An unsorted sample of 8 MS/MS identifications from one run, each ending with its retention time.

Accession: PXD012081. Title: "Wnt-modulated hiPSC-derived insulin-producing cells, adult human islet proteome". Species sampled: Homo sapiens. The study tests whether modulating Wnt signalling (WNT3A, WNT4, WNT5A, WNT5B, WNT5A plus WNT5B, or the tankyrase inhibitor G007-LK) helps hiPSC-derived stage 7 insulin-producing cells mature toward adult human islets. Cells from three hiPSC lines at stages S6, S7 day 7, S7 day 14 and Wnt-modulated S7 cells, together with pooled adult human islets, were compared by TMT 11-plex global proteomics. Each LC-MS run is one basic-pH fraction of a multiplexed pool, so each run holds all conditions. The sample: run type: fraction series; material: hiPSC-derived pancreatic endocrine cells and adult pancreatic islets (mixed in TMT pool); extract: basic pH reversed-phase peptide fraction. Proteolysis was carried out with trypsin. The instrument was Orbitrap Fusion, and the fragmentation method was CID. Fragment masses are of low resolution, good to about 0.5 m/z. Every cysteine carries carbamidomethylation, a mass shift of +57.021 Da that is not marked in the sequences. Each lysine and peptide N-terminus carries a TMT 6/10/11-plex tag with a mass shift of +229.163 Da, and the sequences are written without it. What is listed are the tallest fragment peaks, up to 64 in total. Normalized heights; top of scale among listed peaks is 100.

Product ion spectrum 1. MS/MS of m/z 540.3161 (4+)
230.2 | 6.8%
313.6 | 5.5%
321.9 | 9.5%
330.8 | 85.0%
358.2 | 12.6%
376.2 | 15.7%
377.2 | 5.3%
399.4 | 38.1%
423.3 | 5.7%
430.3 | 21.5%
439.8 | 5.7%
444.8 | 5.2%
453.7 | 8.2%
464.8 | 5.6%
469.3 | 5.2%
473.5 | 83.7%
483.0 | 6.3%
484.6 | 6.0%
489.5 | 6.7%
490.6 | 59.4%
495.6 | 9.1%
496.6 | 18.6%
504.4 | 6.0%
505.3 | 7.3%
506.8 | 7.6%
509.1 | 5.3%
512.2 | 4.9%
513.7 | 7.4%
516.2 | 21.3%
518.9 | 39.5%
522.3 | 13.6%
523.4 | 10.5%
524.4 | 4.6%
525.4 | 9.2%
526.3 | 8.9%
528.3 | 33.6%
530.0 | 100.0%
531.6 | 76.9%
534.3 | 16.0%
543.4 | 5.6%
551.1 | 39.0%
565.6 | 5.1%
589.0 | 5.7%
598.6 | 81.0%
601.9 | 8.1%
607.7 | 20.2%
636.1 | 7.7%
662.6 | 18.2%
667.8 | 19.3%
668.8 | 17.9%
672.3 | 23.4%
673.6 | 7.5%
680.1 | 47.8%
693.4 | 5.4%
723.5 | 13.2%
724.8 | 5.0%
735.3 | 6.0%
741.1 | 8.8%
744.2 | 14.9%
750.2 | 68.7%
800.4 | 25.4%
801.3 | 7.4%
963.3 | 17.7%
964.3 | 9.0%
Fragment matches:
y3^2: 330.8
y8^3: 399.4
b2: 430.3
y5^2: 444.8
y9^3: 453.7
b3-18: 525.4
y7^2: 530.0
b3: 543.4
b7^2: 551.1
y8^2: 598.6
b8^2: 607.7
b4: 672.3
y9^2: 680.1
y10^2: 744.2
b11^2: 750.2
b5: 800.4
b5 iso1: 801.3
b6: 963.3
b6 iso1: 964.3
Putative peptide: SLLEQYHLGLDQKR
Certainty: secure
Retention time: 88.4 min

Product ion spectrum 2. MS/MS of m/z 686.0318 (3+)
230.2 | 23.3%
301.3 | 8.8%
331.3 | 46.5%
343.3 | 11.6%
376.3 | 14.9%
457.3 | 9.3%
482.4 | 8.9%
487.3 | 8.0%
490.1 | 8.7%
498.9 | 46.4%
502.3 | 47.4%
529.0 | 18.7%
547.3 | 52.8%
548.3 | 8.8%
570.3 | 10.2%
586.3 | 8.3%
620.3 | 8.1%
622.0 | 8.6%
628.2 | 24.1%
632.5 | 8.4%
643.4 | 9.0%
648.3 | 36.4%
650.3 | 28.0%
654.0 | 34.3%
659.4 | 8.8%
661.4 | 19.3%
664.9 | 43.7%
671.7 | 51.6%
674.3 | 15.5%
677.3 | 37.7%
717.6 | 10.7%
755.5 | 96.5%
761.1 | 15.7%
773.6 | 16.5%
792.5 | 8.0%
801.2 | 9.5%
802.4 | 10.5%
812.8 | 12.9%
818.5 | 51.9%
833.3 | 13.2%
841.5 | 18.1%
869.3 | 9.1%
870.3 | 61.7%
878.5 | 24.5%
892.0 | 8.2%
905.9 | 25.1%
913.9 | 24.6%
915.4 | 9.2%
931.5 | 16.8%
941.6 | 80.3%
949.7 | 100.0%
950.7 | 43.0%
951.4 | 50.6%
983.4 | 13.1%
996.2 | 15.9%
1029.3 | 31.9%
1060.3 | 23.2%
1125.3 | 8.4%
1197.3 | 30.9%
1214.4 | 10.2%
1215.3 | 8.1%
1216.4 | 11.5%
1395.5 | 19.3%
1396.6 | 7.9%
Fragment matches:
b1: 301.3
y3^2: 331.3
b7-18^2: 457.3
y6^2: 498.9
b3: 547.3
b3 iso1: 548.3
y13^3: 586.3
y8^2 or a4: 620.3
y3-18: 643.4
b4 or y9^2: 648.3
y3: 661.4
y11^2: 755.5
y12^2: 812.8
b6: 818.5
y5: 833.3
y13^2: 878.5
b7: 931.5
b13^2: 941.6
b11: 1395.5
b11 iso1: 1396.6
Putative peptide: AMDTLGIEYGDKER
Certainty: secure
Retention time: 69.4 min

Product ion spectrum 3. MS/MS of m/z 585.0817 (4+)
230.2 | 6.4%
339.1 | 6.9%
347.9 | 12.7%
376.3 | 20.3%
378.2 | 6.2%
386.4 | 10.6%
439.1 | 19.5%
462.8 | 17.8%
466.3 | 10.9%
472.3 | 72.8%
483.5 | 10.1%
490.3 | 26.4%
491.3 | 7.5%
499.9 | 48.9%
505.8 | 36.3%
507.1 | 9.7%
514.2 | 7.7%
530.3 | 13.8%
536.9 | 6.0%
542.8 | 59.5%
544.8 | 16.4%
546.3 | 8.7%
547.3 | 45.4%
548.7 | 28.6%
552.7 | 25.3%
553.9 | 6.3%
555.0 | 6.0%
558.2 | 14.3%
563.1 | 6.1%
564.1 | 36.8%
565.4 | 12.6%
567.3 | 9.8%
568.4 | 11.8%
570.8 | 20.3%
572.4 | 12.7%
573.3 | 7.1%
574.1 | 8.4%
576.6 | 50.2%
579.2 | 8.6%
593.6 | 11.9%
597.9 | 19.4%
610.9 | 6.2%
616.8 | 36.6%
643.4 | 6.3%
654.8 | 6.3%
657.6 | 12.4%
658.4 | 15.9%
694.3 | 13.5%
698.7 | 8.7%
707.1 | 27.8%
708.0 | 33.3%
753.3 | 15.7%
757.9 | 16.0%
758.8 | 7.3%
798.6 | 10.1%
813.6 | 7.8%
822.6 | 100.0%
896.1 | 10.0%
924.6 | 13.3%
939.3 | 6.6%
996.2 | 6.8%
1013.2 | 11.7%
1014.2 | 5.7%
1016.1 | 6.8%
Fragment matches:
y4^2: 347.9
y1: 376.3
y6^2: 462.8
y2-18: 472.3
y2: 490.3
y2 iso1: 491.3
b3: 514.2
y3-17: 530.3
y3: 547.3
y8^2: 576.6
b7^2: 593.6
b4: 643.4
b8^2: 658.4
y4: 694.3
b10^2: 757.9
b11-18^2: 813.6
b11^2: 822.6
b12^2: 896.1
b13^2 or y6: 924.6
Putative peptide: AVNEQGKEVTEFGNK
Certainty: secure
Retention time: 53.6 min

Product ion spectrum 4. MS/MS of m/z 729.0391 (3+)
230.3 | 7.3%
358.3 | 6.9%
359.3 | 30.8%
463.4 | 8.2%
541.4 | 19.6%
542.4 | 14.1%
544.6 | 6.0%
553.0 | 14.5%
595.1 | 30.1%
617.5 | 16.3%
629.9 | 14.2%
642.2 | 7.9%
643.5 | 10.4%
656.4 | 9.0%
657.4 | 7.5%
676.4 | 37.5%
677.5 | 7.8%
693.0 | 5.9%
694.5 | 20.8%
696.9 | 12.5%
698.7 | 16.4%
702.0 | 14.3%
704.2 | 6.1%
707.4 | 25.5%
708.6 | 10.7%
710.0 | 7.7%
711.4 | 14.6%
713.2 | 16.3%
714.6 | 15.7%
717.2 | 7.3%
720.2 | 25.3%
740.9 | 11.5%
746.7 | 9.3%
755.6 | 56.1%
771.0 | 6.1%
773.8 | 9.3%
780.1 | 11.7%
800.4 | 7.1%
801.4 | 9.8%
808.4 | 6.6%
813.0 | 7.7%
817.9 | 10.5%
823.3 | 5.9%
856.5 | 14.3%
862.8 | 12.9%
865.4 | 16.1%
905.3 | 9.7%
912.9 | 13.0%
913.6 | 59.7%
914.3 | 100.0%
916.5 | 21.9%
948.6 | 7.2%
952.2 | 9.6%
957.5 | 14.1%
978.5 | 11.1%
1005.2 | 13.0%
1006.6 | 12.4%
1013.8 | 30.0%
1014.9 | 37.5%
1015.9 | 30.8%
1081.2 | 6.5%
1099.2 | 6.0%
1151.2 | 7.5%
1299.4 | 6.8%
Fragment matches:
y3: 359.3
b7^2: 541.4
y7^2: 553.0
y8^2: 617.5
b4: 676.4
b4 iso1: 677.5
y10^2: 755.6
y11^2: 813.0
b5: 823.3
b10^2: 856.5
y12^2: 862.8
y13^2: 912.9
b11^2: 914.3
b12-18^2: 948.6
b12^2: 957.5
Putative peptide: MTVDFEECLKDSPR
Certainty: secure
Retention time: 99.4 min

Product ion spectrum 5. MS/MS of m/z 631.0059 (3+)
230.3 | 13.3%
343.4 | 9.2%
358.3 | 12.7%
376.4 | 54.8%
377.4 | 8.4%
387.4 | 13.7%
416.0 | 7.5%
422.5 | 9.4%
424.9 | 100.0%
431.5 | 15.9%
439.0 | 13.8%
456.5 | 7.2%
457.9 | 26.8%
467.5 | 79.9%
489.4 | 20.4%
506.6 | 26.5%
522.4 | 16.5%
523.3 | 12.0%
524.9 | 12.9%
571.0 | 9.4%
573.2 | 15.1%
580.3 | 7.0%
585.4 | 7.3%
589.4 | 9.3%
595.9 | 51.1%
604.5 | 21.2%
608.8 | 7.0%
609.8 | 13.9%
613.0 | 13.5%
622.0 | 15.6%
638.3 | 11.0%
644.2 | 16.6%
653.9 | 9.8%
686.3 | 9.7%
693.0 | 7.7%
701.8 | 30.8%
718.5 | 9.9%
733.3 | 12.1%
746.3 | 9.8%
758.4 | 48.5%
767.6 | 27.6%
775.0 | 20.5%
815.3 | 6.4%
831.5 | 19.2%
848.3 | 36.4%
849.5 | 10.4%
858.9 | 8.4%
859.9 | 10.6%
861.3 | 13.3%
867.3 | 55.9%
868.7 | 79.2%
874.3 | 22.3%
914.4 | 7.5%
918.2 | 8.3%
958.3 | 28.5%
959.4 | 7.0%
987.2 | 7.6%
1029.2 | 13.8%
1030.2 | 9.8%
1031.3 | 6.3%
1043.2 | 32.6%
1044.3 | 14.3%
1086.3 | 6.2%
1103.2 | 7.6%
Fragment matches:
b1: 358.3
y1: 376.4
y1 iso1: 377.4
y5^2: 424.9
b6^2: 457.9
y6^2: 489.4
b7^2: 522.4
b8^2: 571.0
y3: 638.3
y4-18: 733.3
b11^2: 758.4
y11^2: 767.6
y5-17: 831.5
y5: 848.3
y5 iso1: 849.5
b6: 914.4
Putative peptide: QPPSQFEPLDM(ox)K
Certainty: secure
Retention time: 71.9 min

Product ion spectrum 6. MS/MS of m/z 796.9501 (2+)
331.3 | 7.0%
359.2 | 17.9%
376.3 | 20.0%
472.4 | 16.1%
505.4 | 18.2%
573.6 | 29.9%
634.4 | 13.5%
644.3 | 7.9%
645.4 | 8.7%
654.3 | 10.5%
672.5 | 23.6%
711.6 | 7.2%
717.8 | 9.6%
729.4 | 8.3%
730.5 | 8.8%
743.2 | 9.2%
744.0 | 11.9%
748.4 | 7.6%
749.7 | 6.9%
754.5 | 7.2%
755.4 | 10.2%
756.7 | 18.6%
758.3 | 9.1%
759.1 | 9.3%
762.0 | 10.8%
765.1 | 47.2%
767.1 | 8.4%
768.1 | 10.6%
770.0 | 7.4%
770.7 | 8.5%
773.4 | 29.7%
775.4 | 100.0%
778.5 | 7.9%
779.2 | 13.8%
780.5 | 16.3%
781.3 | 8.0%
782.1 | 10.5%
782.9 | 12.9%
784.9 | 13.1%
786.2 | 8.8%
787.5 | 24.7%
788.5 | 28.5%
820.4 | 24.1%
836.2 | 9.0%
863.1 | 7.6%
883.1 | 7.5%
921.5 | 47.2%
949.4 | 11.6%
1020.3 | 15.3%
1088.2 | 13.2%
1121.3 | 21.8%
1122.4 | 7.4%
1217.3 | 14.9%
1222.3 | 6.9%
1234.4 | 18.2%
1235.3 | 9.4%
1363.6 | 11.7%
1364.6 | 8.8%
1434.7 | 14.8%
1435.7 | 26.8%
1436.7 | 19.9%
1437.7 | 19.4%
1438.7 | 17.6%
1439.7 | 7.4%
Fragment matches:
a1: 331.3
b1: 359.2
y1: 376.3
b2: 472.4
y2: 505.4
y3: 634.4
a4: 644.3
b4-18: 654.3
b4: 672.5
b5-18: 755.4
b5: 773.4
y4: 820.4
y5: 921.5
Putative peptide: ELTVTWEEK
Certainty: secure
Retention time: 87.8 min

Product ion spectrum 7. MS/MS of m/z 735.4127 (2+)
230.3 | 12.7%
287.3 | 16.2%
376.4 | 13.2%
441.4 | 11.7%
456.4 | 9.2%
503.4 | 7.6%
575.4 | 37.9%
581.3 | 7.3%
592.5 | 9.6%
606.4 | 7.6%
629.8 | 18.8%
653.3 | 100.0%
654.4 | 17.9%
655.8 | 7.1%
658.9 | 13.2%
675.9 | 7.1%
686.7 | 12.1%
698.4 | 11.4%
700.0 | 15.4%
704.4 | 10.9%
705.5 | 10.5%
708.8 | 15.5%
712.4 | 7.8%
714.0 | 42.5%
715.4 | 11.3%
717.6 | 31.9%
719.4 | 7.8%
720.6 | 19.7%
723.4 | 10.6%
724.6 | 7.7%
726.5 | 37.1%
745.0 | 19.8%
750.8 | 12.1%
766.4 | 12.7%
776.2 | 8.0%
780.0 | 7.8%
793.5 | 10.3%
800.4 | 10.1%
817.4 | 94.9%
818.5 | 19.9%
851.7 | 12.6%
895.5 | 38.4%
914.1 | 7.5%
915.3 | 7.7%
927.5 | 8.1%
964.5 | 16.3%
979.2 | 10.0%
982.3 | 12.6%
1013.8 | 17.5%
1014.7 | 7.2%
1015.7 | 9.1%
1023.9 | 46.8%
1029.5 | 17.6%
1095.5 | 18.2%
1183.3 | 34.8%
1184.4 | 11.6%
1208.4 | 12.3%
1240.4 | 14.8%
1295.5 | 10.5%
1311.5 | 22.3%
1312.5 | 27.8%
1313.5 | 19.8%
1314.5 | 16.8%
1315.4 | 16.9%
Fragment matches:
b1: 287.3
b3: 441.4
y5: 575.4
y11^2: 592.5
b5: 653.3
b5 iso1: 654.4
y6: 704.4
p-18^2: 726.5
b6: 766.4
y7-17: 800.4
y7: 817.4
y7 iso1: 818.5
b7: 895.5
y8-17: 915.3
b8-18: 964.5
b8: 982.3
y9: 1029.5
b9: 1095.5
y11: 1183.3
y11 iso1: 1184.4
b11: 1295.5
Putative peptide: GPGPDLESLISR
Certainty: secure
Retention time: 105.8 min

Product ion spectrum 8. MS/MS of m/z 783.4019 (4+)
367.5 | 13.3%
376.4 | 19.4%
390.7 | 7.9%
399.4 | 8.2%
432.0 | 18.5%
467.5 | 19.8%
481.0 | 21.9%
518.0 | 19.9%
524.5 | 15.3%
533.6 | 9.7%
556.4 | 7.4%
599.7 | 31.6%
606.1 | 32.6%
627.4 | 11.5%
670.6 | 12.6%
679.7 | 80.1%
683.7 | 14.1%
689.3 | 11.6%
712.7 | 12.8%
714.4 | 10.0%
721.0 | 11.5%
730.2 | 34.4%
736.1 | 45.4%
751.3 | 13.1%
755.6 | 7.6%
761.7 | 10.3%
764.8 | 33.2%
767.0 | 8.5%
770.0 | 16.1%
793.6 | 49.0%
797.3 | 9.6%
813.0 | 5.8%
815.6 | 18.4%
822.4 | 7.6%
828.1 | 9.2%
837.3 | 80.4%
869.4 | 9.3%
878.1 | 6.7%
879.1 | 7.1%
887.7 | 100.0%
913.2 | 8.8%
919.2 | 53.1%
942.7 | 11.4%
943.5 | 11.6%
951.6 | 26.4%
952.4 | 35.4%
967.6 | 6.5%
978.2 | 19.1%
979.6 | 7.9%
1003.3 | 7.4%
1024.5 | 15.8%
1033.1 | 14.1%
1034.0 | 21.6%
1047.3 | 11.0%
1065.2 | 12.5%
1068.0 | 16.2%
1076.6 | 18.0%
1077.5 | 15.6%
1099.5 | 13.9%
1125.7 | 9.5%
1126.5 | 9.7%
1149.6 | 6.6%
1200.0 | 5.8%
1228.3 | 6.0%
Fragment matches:
y2^2: 367.5
y1: 376.4
y3^2: 432.0
y4^2: 467.5
y5^2: 518.0
b3: 556.4
y6^2: 599.7
b4: 627.4
b10^2 or y7^2: 679.7
b5: 714.4
b11-18^2: 721.0
b11^2: 730.2
y8^2: 736.1
y9^2: 793.6
b6: 815.6
y10^2: 837.3
y11^2 or b14^2: 887.7
y12^2: 952.4
b15^2: 967.6
y13^2: 1034.0
b17^2: 1099.5
y15-18^2: 1149.6
Putative peptide: TPQASTYSYETSDLCYTAEKK
Certainty: secure
Retention time: 77.7 min